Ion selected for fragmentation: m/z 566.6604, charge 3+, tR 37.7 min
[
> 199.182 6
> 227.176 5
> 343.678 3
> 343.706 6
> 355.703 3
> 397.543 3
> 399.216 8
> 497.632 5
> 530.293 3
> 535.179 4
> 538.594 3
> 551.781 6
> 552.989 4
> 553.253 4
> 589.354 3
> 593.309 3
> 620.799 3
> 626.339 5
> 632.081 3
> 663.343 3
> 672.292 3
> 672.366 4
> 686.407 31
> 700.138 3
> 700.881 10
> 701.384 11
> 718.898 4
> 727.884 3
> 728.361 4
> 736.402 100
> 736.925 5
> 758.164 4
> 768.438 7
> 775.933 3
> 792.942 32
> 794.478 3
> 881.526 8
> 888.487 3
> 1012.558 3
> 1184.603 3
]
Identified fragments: y5 = 589.35, y6 = 686.41, y6^2 = 343.71, y8 = 888.49, y12^2 = 672.37, y13^2 = 700.88, y14^2 = 736.40, y15^2 = 792.94, b2 = 227.18, b9 = 881.53, b10 = 1012.56, b13^2 = 663.34, y14-17^2 = 727.88, a2 = 199.18, y13^2+i = 701.38
Peptide matches:
1. LLAGLRGEAMPSELKL: 99%
Formula: C75H132N20O22S
Error: +2.8 ppm
Share of listed intensity explained: 70%
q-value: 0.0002
Protein match: Glyoxylate reductase/hydroxypyruvate reductase (Grhpr, Q91Z53)
Protein's organism: Mus musculus
Measured neutral mass: 1696.959 Da
Order not fixed by the main ion series: L5-E8, S12-E13, L14-L16

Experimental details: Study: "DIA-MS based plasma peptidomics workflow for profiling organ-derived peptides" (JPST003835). Organism: Mus musculus. Conditions of this sample: material: liver; extract: endogenous peptide extract. Was there a digestion step? No, the peptides were measured without protease treatment. Instrument: timsTOF HT.